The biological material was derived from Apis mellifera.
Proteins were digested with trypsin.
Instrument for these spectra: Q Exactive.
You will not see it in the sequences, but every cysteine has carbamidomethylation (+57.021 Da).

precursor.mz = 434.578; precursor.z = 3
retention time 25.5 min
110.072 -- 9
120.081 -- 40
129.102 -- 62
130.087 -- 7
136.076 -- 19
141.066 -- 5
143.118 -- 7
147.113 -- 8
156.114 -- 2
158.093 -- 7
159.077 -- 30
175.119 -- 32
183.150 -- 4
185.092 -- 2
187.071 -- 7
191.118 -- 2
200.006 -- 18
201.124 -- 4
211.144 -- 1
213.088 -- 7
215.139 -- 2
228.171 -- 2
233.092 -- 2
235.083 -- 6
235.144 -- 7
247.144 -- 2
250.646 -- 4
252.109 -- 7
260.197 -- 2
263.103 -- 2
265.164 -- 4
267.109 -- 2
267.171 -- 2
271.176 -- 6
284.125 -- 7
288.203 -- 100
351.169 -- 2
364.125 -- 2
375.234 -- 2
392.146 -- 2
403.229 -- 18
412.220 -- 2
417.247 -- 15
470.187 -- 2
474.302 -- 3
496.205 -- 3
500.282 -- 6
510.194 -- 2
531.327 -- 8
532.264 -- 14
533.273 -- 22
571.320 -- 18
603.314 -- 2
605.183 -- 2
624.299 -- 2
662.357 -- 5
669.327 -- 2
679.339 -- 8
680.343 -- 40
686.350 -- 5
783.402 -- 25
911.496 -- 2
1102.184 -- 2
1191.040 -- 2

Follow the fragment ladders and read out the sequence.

The precursor's neutral mass is 1300.712 Da, given m/z 434.578 and charge 3+.

y series, C-terminal residue first, counted from water plus a proton (19.018):
y1 175.119: +156.101 = R
y2 288.203: +113.084 = L/I
y3 403.229: +115.026 = D
y4 500.282: +97.053 = P
y5 571.320: +71.038 = A
y6 686.350: +115.030 = D
y7 783.402: +97.052 = P
y8 911.496: +128.094 = K
Mass difference, last y ion to MH+: 390.22 = a stretch that the mass alone does not identify

These steps get as far as [390.22]KPDAPDLR, leaving the gaps open. Read L as L or I.

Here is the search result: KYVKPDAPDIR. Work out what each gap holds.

390.22 = KYV (calculated 390.227)
Total: 1300.714 Da calculated, 1300.712 Da from the precursor.

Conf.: 95%
Also possible: KVYKPDAPDIR, 5%
Fragment matches for the leading candidate: 136.08: Y immonium | 158.09: y1-NH3 | 175.12: y1 | 250.65: y4++ | 271.18: y2-NH3 | 284.13: int(PDA) | 288.20: y2 | 403.23: y3 | 412.22: int(KPDA) | 496.21: int(PDAPD) | 500.28: y4 | 571.32: y5 | 669.33: y6-NH3 | 686.35: y6 | 783.40: y7 | 911.50: y8